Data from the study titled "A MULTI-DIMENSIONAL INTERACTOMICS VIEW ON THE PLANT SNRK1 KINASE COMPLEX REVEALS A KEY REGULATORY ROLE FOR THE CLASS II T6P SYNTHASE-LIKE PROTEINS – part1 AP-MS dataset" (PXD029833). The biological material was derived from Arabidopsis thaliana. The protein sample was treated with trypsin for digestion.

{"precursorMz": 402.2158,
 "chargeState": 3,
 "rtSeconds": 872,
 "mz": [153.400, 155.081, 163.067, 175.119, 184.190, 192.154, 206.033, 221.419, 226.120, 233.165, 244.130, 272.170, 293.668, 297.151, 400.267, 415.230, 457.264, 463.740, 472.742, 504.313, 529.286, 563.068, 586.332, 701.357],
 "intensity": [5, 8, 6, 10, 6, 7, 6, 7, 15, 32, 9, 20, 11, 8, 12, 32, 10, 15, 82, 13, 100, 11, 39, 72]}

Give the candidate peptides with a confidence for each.
FLDKDGEKPR
Probability: 99%

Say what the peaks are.
529.286: y9^2 | 472.742: y8^2 | 701.357: y6 | 586.332: y5 | 415.230: y7^2 | 233.165: a2 | 272.170: y2 | 463.740: y8-H2O^2 | 400.267: y3 | 293.668: y5^2 | 175.119: y1 | 244.130: b4-NH3^2

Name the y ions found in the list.
y1, y2, y3, y5, y6, y7, y8 and y9.

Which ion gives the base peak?
The identity of the m/z 529.286 peak is y9^2: the last 9 residues (LDKDGEKPR), charge 2+.

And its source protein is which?
(thale cress) hypothetical protein (AT9943_LOCUS623, A0A7G2DRZ1), residues 294 to 303 (other genes whose proteins hold it: 2).